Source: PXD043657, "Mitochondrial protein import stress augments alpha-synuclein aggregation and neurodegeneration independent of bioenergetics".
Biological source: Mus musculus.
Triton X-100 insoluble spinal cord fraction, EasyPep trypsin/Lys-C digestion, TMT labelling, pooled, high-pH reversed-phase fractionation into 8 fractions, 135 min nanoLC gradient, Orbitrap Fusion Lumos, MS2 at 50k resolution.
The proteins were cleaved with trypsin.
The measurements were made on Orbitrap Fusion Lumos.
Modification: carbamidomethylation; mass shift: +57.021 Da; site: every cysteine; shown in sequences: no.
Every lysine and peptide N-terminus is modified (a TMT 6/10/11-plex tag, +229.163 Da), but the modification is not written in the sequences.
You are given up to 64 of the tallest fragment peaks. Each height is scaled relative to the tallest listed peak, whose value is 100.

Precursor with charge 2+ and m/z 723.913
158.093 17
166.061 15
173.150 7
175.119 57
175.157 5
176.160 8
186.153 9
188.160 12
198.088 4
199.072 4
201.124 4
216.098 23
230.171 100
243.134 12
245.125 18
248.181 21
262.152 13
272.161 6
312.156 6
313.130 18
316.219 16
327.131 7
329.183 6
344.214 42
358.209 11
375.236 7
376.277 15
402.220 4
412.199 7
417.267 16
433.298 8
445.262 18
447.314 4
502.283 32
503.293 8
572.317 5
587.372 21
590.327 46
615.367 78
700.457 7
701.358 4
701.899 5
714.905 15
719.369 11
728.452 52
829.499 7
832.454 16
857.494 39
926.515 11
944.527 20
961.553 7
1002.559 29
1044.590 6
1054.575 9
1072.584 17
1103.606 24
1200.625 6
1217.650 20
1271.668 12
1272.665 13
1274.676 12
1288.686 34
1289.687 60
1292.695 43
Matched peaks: cleaved tag 230.171 | b4 615.367 | y1 175.119 | b5 728.452 | y5 590.327 | b1 344.214 | b6 857.494 | b3 502.283 | y9 1002.559 | y10 1103.606 | internal SQ 216.098 | a4 587.372 | b7 944.527 | y2-NH3 245.125 | b2 445.262 | y1-NH3 158.093 | b8 1072.584 | y7 832.454 | a2 417.267 | a1 316.219 | prec-H2O^2 714.905 | y2 262.152 | internal LE 243.134 | y6 719.369 | y3-NH3 358.209 | b7-H2O 926.515 | b8-H2O 1054.575 | y4 503.293 | a6 829.499 | a5 700.457 | y3 375.236 | internal TGL 272.161 | internal SQL 329.183 | a8 1044.590 | y5-H2O 572.317 | internal SQ-H2O 198.088 | y6-H2O 701.358 | internal LS 201.124
Assignment: NTGLLESQLSR
Probability: 99%
Modifications: only the fixed ones; Monoisotopic mass: 1445.8041 Da; Matched intensity: 69%